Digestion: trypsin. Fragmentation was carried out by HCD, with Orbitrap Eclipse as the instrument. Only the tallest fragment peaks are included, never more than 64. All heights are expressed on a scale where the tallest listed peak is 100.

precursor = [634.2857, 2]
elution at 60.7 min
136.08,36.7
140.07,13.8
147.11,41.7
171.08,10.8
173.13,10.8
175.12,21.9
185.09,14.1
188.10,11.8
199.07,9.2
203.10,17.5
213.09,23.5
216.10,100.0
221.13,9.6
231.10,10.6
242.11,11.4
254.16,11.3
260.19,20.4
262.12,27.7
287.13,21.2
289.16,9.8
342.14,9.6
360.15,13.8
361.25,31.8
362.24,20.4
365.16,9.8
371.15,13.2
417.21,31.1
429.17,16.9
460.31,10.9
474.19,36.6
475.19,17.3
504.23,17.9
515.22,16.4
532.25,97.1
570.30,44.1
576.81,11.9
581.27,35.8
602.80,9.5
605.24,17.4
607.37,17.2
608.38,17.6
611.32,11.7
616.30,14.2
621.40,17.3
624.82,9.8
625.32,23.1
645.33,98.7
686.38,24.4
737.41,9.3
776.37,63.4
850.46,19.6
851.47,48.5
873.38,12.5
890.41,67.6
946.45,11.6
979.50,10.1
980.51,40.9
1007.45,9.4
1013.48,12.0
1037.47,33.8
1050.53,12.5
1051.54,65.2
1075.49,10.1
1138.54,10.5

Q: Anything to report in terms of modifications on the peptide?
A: Modifications to report: none.

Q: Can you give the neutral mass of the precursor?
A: Neutral mass = 2 × (m/z − 1.00728) = 1266.557 Da.

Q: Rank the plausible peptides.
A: ETFNMIDQNR (confidence 99%)

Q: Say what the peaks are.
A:
y5	645.33
y4	532.25
y7	890.41
y6	776.37
b4-H2O	474.19
y8	1037.47
b2-H2O	213.09
y1	175.12
a2	203.10
b5-H2O	605.24
b4-NH3	475.19
y4-NH3	515.22
b3-H2O	360.15
y7-NH3	873.38
b2	231.10
y9	1138.54
y2	289.16

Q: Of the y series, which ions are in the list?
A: y1, y2, y4, y5, y6, y7, y8 and y9.

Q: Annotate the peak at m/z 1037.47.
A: The peak at m/z 1037.47 belongs to y8, i.e. the last 8 residues (FNMIDQNR), charge 1+.